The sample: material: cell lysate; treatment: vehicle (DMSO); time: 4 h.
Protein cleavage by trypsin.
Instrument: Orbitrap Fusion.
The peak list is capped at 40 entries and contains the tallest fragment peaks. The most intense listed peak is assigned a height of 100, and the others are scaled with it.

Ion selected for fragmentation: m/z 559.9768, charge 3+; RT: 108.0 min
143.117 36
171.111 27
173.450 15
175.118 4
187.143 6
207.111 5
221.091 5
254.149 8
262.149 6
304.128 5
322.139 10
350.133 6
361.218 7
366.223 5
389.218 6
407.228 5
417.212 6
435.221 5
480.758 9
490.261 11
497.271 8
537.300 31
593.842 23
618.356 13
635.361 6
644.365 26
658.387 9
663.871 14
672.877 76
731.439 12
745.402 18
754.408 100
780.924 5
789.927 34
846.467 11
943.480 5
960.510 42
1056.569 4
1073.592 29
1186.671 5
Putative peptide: VAYGTIINDIKEVSR
Posterior probability: 99%
Close rivals: none found
Modifications: none
Elemental formula: C74H124N20O24
Calculated monoisotopic mass: 1676.9097 Da
Precursor error: -0.7 ppm
Intensity explained: 89%
Bond coverage: 14 of 14
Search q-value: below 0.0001
Species: [Clostridium] asparagiforme
Residues the ladder does not order: none
Identified fragments:
y13(2+) 754.408
y12(2+) 672.877
y8 960.510
a2 143.117
y14(2+) 789.927
y9(2+) 537.300
y9 1073.592
b2 171.111
y11(2+) 644.365
y10(2+) 593.842
y13-H2O(2+) 745.402
y12-H2O(2+) 663.871
y5 618.356
y6 731.439
y7 846.467
y4 490.261
int. YGT 322.139
y8(2+) 480.758
y3 361.218
y11-H2O(2+) 635.361
y2 262.149
y14-H2O(2+) 780.924
int. YGT-H2O 304.128
y6(2+) 366.223
int. YG 221.091
y8-NH3 943.480
int. YGTI 435.221
y10 1186.671
y9-NH3 1056.569
y1 175.118